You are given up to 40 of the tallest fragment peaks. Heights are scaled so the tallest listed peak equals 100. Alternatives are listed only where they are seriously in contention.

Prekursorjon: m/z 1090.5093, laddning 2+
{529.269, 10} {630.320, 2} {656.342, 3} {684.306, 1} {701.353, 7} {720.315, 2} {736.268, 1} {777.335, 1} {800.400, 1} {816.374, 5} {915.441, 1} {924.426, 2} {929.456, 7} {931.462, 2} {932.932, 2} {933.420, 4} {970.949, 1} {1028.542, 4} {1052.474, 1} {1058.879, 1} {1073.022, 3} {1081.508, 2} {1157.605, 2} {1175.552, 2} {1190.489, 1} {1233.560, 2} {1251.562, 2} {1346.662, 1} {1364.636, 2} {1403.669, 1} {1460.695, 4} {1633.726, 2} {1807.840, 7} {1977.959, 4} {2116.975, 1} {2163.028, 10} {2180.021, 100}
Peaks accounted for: y4 (529.269) | y5 +T (630.320) | y6 +A (701.353) | y7 +D (816.374) | y8 +L (929.456) | y9 +V (1028.542) | y11 +W[+3.9949]Q (1346.662) | y12 +G (1403.669) | y13 +G (1460.695) | y16 +PSY (1807.840) | y17^2 +G (932.932) | y18 +L (1977.959) | b7 (720.315) | b8 +G (777.335) | b12 (1251.562) | b13 +L (1364.636) | y17-NH3^2 (924.426) | b12-H2O (1233.560) | b16-H2O (1633.726) | precursor-H2O^2 (1081.508) | precursor (2180.021)
Assignment: SDLGPSYGGW[+3.9949]QVLDATPQER
Reliability: fairly confident, 85%
Elemental formula: C94H142N26O34
Share of listed intensity explained: 82%
Bonds covered: 12 of 19
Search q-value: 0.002
Species: Homo sapiens

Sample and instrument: Taxonomy: Homo sapiens. Sample details: material: esophageal biopsy. The protease used was trypsin. Instrument of acquisition: timsTOF Pro 2.